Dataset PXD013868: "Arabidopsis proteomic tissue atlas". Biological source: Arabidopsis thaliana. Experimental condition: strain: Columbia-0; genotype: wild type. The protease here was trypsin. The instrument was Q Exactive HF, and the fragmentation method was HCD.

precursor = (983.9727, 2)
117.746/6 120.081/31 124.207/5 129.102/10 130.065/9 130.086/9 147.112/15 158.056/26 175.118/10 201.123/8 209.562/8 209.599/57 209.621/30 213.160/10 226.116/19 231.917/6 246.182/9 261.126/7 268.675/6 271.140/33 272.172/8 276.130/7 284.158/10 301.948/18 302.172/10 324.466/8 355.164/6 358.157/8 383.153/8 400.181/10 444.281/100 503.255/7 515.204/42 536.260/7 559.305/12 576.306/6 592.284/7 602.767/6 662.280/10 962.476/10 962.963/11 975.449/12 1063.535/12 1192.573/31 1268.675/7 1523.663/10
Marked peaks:
120.081	imm. F
129.102	y1-H2O
130.086	y1-NH3
147.112	y1
158.056	b1
201.123	internal TV
246.182	y2
271.140	b2
358.157	internal IED
383.153	b3-NH3
400.181	b3
444.281	y4
515.204	b4
559.305	y5
662.280	b5
975.449	precursor-NH3++
1063.535	y9
1192.573	y10
1523.663	b12
Candidate: (carb)-NIEDFLENFKDDPTVK, 90%
Calculated mass: 1965.9320 Da | Precursor error: -0.6 ppm | Explained intensity: 57% | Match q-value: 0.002 | Measured neutral mass: 1965.931 Da